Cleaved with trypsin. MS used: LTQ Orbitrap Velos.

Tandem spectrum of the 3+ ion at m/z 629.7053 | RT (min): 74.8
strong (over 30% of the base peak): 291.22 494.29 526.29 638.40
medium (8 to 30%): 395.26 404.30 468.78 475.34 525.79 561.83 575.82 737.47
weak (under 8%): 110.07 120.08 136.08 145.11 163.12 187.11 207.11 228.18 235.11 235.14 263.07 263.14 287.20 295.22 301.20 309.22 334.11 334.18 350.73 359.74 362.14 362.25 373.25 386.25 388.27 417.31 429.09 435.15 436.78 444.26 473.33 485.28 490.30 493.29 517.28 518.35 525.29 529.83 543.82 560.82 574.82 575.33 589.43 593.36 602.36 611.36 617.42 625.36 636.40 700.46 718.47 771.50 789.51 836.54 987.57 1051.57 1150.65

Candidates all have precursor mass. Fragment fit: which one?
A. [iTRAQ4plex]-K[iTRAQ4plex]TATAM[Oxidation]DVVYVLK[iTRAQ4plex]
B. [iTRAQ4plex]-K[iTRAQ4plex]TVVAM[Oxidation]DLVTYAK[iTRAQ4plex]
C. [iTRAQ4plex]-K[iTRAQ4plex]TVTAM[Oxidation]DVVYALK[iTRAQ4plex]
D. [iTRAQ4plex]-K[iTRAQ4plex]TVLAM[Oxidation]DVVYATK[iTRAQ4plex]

[iTRAQ4plex]-K[iTRAQ4plex]TVTAM[Oxidation]DVVYALK[iTRAQ4plex], choice C.

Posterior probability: 0.99
What each peak is: 526.29: b(7)²⁺, 638.40: y(4), 291.22: y(1), 475.34: y(3), 404.30: y(2), 737.47: y(5), 575.82: b(8)²⁺, 468.78: b(6)²⁺, 395.26: b(5)²⁺, 136.08: immonium Y, 625.36: b(9)²⁺, 789.51: b(5), 359.74: b(4)²⁺, 617.42: b(3), 700.46: b(4)-H2O, 386.25: b(5)-H2O²⁺, 350.73: b(4)-H2O²⁺, 263.07: internal M[Oxidation]D, 235.14: internal VY-CO, 263.14: internal VY, 309.22: b(3)²⁺, 1051.57: b(7), 207.11: internal YA-CO, 517.28: b(7)-H2O²⁺, 235.11: internal YA, 718.47: b(4), 836.54: y(6), 771.50: b(5)-H2O, 334.18: internal VYA, 334.11: internal AM[Oxidation]D, 987.57: b(7)-CH4SO, 362.14: internal M[Oxidation]DV, 1150.65: b(8), 435.15: internal TAM[Oxidation]D, 518.35: b(2), 417.31: b(1), 589.43: a(3)